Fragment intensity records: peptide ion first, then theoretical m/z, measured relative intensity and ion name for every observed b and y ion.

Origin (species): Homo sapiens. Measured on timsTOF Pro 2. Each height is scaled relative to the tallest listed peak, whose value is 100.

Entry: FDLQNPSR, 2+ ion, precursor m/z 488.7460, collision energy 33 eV
262.151[94] [y2+]  263.103[74] [b2+]  359.204[81] [y3+]  473.247[65] [y4+]  601.305[100] [y5+]
714.389[69] [y6+]  802.373[84] [b7+]  829.416[37] [y7+]

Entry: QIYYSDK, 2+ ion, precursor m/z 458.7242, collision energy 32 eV
262.140[97] [y2+]  349.172[87] [y3+]  512.235[100] [y4+]  655.309[37] [b5+]  675.298[59] [y5+]
770.336[66] [b6+]  788.383[85] [y6+]

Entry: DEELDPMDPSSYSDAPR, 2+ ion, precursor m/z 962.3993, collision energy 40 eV
272.172[48] [y2+]  343.209[69] [y3+]  374.119[100] [b3+]  487.203[72] [b4+]  545.268[78] [y5+]
602.230[78] [b5+]  699.283[52] [b6+]  708.331[37] [y6+]  795.363[12] [y7+]  830.324[58] [b7+]
945.351[23] [b8+]  979.448[48] [y9+]  1094.475[47] [y10+]  1216.467[33] [b11+]  1225.515[77] [y11+]
1322.568[13] [y12+]  1437.595[45] [y13+]  1652.627[34] [b15+]